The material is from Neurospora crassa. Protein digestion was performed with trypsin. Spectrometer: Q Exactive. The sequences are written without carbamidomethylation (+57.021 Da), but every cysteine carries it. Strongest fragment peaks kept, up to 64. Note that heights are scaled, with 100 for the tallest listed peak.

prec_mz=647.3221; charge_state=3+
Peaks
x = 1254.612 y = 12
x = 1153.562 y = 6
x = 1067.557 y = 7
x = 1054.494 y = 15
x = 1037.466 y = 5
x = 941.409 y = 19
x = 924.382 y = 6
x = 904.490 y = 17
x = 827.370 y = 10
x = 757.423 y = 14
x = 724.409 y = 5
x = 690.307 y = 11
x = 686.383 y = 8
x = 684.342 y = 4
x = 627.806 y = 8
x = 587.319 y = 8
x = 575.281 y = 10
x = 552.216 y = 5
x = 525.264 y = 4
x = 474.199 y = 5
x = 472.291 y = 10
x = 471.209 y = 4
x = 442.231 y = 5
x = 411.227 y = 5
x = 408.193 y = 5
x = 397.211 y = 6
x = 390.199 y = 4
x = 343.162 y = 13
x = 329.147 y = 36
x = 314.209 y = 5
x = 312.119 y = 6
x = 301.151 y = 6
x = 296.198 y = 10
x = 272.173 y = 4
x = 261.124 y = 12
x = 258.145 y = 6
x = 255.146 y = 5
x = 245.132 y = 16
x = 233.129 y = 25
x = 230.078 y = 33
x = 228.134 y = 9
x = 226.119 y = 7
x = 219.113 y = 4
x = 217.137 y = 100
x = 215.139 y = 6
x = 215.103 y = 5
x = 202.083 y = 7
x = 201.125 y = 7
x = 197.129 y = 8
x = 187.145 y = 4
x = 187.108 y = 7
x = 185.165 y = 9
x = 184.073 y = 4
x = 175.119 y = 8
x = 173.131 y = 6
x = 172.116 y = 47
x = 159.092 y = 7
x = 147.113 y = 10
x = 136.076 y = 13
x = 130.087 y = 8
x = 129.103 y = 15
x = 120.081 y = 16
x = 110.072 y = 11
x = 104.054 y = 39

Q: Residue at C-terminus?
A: K = lysine.

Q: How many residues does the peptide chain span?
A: The peptide is 17 residues long.

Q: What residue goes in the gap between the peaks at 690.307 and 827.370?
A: gap=137.063; residue=histidine (H); residue mass=137.059

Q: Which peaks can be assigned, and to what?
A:
147.113,y1 +K
390.199,y3 +NE
575.281,y5 +NA
690.307,y6 +D
827.370,y7 +H
941.409,y8 +N
471.209,y8 2+
1054.494,y9 +I
1153.562,y10 +V
1254.612,y11 +T
627.806,y11 2+
245.132,b2 +ML
474.199,b4 +ND
129.103,y1-H2O
130.087,y1-NH3
258.145,y2-H2O
924.382,y8-NH3
1037.466,y9-NH3
217.137,a2
187.108,int. DV-CO
187.145,int. IT-CO
197.129,int. IT-H2O
201.125,int. TV
202.083,int. ND-CO
215.103,int. DV
215.139,int. IT
228.134,int. LN
230.078,int. ND
296.198,int. VIT-H2O
314.209,int. VIT
329.147,int. NDV
343.162,int. LND
442.231,int. LNDV
104.054,imm M
110.072,imm H

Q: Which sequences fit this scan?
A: MLNDVITVINHDNANEK (0.99)